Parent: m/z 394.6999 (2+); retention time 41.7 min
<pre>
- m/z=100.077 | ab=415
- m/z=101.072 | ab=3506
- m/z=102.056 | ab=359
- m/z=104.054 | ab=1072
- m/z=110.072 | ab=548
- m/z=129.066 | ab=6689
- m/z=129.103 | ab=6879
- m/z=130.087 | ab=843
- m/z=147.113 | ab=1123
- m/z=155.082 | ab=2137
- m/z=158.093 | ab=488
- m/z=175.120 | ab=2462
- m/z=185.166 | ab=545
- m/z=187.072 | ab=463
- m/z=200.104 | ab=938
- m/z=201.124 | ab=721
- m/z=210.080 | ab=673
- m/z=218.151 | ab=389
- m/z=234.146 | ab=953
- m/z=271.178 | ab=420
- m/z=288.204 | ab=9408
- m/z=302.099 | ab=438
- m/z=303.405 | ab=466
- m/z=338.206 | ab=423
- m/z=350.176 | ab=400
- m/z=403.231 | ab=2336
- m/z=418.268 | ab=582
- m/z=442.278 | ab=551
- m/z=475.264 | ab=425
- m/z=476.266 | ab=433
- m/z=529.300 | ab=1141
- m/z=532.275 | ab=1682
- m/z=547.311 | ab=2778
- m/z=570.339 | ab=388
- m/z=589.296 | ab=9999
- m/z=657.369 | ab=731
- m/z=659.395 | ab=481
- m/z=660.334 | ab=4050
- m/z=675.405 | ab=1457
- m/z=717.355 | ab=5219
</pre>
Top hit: AGAGEDLR
Probability correct: 99%
Mods: none
Monoisotopic mass: 787.3824 Da
Precursor mass error: +3.6 ppm
Matched intensity: 65%
Precursor neutral mass: 787.385 Da
Order taken from the database: none
Peak annotations: 101.072 is a2+, 102.056 is imm(E), 129.066 is b2+, 158.093 is y1-NH3+, 175.120 is y1+, 187.072 is internal GE, 200.104 is b3+, 271.178 is y2-NH3+, 288.204 is y2+, 302.099 is internal GED, 350.176 is y7-H2O++, 403.231 is y3+, 532.275 is y4+, 589.296 is y5+, 660.334 is y6+, 717.355 is y7+

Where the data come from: The sample was prepared from Drosophila melanogaster. Proteins were proteolysed with trypsin. Dissociation method: HCD.